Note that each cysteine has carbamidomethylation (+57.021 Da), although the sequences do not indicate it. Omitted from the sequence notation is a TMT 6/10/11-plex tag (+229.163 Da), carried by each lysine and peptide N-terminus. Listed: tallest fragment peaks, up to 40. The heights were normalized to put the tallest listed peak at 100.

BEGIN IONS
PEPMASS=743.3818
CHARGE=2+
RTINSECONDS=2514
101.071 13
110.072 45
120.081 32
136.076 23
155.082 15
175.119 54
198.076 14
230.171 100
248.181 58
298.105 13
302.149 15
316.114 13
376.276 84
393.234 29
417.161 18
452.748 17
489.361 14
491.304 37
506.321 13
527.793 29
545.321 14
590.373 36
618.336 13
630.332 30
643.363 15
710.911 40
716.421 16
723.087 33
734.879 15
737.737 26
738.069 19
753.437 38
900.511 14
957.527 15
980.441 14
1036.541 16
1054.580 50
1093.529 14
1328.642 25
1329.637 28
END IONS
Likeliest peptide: YIFHNFMER (75%)
Neutral mass: 1484.749 Da
Matched peaks:
y1 175.119
y7 980.441
y8 1093.529
b1 393.234
b2 506.321
b5 2+ 452.748
H immonium 110.072
F immonium 120.081
Y immonium 136.076
intact tag 230.171

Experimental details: Sampled organism(s): Rattus norvegicus. Sample details: material: adenohypophysis; multiplexed conditions: negative control and GnRH (gonadorelin) treated. Peptides were generated by digestion with trypsin. Instrument used: Q Exactive HF. Fragmentation used: HCD.